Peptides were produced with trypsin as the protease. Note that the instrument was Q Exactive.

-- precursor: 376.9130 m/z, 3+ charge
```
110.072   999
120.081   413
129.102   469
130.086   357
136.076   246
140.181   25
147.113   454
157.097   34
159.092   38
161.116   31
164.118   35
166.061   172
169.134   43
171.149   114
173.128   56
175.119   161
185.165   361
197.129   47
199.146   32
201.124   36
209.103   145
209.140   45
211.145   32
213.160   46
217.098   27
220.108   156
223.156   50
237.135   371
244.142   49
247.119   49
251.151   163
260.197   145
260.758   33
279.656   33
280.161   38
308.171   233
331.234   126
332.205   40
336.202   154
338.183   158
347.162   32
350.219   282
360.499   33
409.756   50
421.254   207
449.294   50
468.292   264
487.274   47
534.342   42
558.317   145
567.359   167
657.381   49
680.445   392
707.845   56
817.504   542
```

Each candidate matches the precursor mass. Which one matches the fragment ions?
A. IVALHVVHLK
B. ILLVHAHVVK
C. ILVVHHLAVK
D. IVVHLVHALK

It's D: IVVHLVHALK.

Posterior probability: 0.99
Fragment ions: 110.072 is H immonium | 129.102 is y1-H2O+ | 130.086 is y1-NH3+ | 147.113 is y1+ | 171.149 is int. VV-CO | 185.165 is a2+ | 199.146 is int. VV | 209.103 is int. HA | 209.140 is int. VH-CO | 213.160 is b2+ | 223.156 is int. HL-CO | 237.135 is int. VH | 251.151 is int. HL | 260.197 is y2+ | 308.171 is int. VHA | 331.234 is y3+ | 336.202 is int. VVH | 350.219 is int. VHL | 421.254 is int. LVHA | 468.292 is y4+ | 487.274 is int. HLVH | 567.359 is y5+ | 680.445 is y6+ | 817.504 is y7+